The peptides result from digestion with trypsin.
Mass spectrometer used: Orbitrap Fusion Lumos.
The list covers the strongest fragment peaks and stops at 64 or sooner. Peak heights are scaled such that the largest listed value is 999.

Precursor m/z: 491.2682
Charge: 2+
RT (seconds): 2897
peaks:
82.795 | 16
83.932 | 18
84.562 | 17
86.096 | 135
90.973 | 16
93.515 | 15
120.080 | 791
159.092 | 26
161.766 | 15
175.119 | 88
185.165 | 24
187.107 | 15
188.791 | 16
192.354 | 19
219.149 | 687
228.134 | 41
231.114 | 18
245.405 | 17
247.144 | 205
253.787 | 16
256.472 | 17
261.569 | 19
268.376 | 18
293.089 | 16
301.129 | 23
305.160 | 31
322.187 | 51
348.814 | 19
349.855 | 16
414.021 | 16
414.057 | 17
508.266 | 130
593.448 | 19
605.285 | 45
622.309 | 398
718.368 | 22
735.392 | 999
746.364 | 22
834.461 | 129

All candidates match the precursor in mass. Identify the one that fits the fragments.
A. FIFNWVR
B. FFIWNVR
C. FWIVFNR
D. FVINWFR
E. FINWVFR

Option D, FVINWFR. b and y ions with a match: 2 for A, 2 for B, 2 for C, 7 for D and 3 for E.

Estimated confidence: 99%
Fragment matches: 86.096 -> L/I immonium, 120.080 -> F immonium, 159.092 -> W immonium, 175.119 -> y(1), 219.149 -> a(2), 228.134 -> int(IN), 247.144 -> b(2), 301.129 -> int(NW), 305.160 -> y(2)-NH3, 322.187 -> y(2), 508.266 -> y(3), 605.285 -> y(4)-NH3, 622.309 -> y(4), 718.368 -> y(5)-NH3, 735.392 -> y(5), 834.461 -> y(6)